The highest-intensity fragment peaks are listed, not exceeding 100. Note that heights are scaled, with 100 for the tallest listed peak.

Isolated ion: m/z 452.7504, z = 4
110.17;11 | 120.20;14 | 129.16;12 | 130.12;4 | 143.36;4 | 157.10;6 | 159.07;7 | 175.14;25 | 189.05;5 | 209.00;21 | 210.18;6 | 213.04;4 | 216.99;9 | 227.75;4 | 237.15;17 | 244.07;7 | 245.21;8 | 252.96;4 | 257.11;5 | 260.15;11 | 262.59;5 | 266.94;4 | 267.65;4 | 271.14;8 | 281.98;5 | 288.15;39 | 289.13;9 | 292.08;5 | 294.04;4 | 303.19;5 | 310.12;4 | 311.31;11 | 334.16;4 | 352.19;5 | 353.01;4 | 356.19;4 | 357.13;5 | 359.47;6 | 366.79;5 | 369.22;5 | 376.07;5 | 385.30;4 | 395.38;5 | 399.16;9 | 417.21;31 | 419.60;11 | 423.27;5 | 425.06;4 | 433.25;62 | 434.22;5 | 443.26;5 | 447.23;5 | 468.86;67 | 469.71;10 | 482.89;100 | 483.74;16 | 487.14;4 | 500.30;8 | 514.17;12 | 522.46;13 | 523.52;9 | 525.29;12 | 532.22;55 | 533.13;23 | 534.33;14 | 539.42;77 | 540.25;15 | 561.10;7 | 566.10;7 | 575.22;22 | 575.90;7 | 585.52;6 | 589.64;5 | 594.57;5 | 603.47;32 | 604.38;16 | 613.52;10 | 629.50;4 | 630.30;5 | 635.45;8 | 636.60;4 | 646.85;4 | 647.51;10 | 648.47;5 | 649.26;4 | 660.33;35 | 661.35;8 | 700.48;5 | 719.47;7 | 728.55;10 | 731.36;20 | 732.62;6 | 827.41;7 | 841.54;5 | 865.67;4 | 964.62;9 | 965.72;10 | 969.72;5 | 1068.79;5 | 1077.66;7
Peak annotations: 175.14 [y1], 288.15 [y2], 417.21 [y3], 532.22 [y4], 660.33 [y6], 731.36 [y7], 237.15 [b2], 352.19 [b3], 311.31 [b5++], 433.25 [b7++], 964.62 [b8], 482.89 [b8++], 1077.66 [b9], 539.42 [b9++], 575.22 [b10++], 603.47 [b11++], 157.10 [y1-H2O], 271.14 [y2-NH3], 399.16 [y3-H2O], 514.17 [y4-H2O], 334.16 [b3-H2O], 447.23 [b4-H2O], 120.20 [imm(F)], 533.13 [y4 isotope], 661.35 [y6 isotope]
Best candidate: HVDLRPFVLAGADEIR (confidence 0.99)
Monoisotopic mass: 1806.9741 Da
Precursor error: -0.9 ppm
Intensity explained: 52%
Backbone bonds with an ion: 12 of 15
Neutral mass: 1806.972 Da

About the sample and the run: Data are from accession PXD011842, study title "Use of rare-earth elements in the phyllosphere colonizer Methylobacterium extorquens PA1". The specimen is from Methylorubrum extorquens PA1. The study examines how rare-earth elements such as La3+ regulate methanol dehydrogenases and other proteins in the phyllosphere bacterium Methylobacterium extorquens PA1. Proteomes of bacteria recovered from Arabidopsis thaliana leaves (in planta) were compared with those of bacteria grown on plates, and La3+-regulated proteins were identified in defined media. Sample details: strain: PA1; material: bacterial cells. Digested with trypsin. Fragmentation: HCD; instrument: Orbitrap Fusion. Fragment m/z values are accurate only to about 0.5.